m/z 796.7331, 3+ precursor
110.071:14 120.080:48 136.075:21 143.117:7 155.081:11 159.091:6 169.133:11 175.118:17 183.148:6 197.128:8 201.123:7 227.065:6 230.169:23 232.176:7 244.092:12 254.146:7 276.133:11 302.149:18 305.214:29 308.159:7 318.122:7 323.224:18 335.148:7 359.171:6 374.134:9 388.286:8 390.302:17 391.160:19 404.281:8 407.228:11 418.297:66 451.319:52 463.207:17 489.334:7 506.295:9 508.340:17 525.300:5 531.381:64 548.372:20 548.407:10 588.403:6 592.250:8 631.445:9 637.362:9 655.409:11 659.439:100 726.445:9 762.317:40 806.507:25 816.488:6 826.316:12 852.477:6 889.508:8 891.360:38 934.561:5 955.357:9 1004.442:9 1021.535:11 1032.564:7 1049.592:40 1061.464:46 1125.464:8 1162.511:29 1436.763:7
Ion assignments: y1 (175.118); y2 (335.148); y3 (463.207); y4 (592.250); y6 (826.316); y7 (955.357); y9 (1125.464); b1 (418.297); b2 (531.381); b3 (659.439); b4 (806.507); b5 (934.561); b6 (1049.592); y2-NH3 (318.122); y6-CH4SO (762.317); y7-CH4SO (891.360); y8-CH4SO (1004.442); y9-CH4SO (1061.464); y10-CH4SO (1162.511); b6-NH3 (1032.564); a1 (390.302); a3 (631.445); internal QD (244.092); internal QF (276.133); internal FQD (391.160); immonium F (120.080); whole tag (305.214)
Call: [+304.2071]-LLQFQDLTGIESM[+15.9949]EQC[+57.0215]R (almost certain)
Mods: a TMTpro tag on the N-terminus, oxidation on M13 and carbamidomethylation on C16; Calculated monoisotopic mass: 2387.1786 Da; Cleavages seen: 13 of 16; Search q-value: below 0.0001; Species: Mus musculus

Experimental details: Source organism: Mus musculus. Sample conditions: material: chondrocytes; extract: total protein (unenriched); fraction: 09. The sample was digested using trypsin. Measured on Orbitrap Fusion Lumos.